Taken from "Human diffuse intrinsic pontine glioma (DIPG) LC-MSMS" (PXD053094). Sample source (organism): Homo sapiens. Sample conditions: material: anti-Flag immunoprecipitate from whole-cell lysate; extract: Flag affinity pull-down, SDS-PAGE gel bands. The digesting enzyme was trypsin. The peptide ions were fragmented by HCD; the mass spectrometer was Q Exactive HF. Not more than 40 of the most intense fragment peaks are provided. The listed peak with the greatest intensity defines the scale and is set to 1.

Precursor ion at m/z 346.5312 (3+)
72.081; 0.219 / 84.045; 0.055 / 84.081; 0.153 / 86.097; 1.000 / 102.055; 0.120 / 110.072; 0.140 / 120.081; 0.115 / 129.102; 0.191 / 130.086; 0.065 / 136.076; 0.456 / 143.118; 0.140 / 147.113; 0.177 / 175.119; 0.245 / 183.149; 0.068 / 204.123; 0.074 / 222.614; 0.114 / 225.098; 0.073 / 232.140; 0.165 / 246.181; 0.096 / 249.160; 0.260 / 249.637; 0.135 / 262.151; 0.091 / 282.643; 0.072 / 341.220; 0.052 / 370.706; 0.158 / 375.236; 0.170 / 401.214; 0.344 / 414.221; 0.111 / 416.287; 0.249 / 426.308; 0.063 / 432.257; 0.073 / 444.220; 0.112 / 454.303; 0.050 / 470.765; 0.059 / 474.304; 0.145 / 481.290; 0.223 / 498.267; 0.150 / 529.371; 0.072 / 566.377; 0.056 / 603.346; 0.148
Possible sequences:
1. PLSHEVISR (0.99)
Mods: none | Calculated mass: 1036.5665 Da | Mass error: +5.0 ppm | Share of listed intensity explained: 44% | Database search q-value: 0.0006 | Neutral mass: 1036.572 Da | Peptide ends: one end was not made by the enzyme
Peaks accounted for:
72.081; 0.219 [imm. V] / 84.045; 0.055 [imm. E-H2O] / 84.081; 0.153 [n/a] / 86.097; 1.000 [imm. L/I] / 102.055; 0.120 [imm. E] / 110.072; 0.140 [imm. H] / 120.081; 0.115 [n/a] / 129.102; 0.191 [n/a] / 130.086; 0.065 [n/a] / 136.076; 0.456 [n/a] / 143.118; 0.140 [n/a] / 147.113; 0.177 [n/a] / 175.119; 0.245 [y1+] / 183.149; 0.068 [a2+] / 204.123; 0.074 [n/a] / 222.614; 0.114 [n/a] / 225.098; 0.073 [int SH] / 232.140; 0.165 [n/a] / 246.181; 0.096 [n/a] / 249.160; 0.260 [n/a] / 249.637; 0.135 [n/a] / 262.151; 0.091 [y2+] / 282.643; 0.072 [b5++] / 341.220; 0.052 [n/a] / 370.706; 0.158 [y6++] / 375.236; 0.170 [y3+] / 401.214; 0.344 [n/a] / 414.221; 0.111 [y7++] / 416.287; 0.249 [n/a] / 426.308; 0.063 [n/a] / 432.257; 0.073 [n/a] / 444.220; 0.112 [n/a] / 454.303; 0.050 [n/a] / 470.765; 0.059 [y8++] / 474.304; 0.145 [y4+] / 481.290; 0.223 [n/a] / 498.267; 0.150 [n/a] / 529.371; 0.072 [n/a] / 566.377; 0.056 [n/a] / 603.346; 0.148 [y5+]